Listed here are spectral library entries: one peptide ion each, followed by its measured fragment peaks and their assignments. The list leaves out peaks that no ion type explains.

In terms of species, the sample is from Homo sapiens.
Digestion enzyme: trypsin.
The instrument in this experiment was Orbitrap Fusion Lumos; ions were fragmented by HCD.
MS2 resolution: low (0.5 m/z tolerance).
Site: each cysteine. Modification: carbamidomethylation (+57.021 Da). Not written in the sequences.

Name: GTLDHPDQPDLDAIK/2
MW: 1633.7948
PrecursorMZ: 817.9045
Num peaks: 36
129.04 7 y1-H2O
147.05 15 y1
260.19 12 y2
331.27 15 y3
428.32 6 y4-H2O
441.24 8 y8-H2O++
446.29 6 y4
496.30 23 a5
506.28 8 b5-H2O
524.30 39 b5
525.32 7 b5 13C
559.39 11 y5
595.30 5 b11++
615.83 7 y11-H2O++
624.87 18 y11++
652.85 18 b12++
682.32 10 y12++
688.33 13 b13++
736.41 10 b7
771.53 14 y7
789.46 10 y14++
808.88 54 precursor-H2O++
864.40 23 b8
881.39 10 y8-H2O
882.40 14 y8-NH3
883.39 10 y8-NH3 13C
899.49 8 y8
996.45 9 y9-H2O
1014.52 6 y9
1076.48 18 b10
1111.56 100 y10
1112.58 21 y10 13C
1304.58 15 b12
1375.59 17 b13
1376.58 7 b13 13C
1488.76 6 b14
Estimated confidence: high

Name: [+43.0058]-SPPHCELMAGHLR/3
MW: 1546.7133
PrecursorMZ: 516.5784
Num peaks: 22
157.05 17 y1-H2O
175.11 12 y1
213.15 10 y3++
277.20 20 y5++
342.71 11 y6++
425.33 12 y3
441.26 14 y11+++
473.23 100 y12+++
482.33 48 y4
483.35 8 y4 13C
510.86 8 precursor-H2O+++
553.39 95 y5
554.31 19 y5 13C
562.30 8 b10++
612.31 38 y10++
660.82 67 y11++
684.40 39 y6
709.38 45 y12++
797.50 8 y7
864.37 8 b7
1086.52 17 y9
1087.51 8 y9 13C
Estimated confidence: fairly high

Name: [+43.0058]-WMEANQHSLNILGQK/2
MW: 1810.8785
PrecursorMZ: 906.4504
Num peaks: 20
129.18 100 y1-H2O
147.18 28 y1
230.24 40 b1
332.32 79 y3
361.25 28 b2
445.46 51 y4
490.26 24 b3
662.02 39 y12++
672.58 27 y6
726.53 42 y13++
767.53 35 y7-H2O
792.08 78 y14++
872.64 66 y8
897.53 66 precursor-H2O++
1009.61 80 y9
1137.67 26 y10
1251.70 47 y11
1254.54 25 b10
1322.72 28 y12
1367.60 25 b11
Estimated confidence: fairly high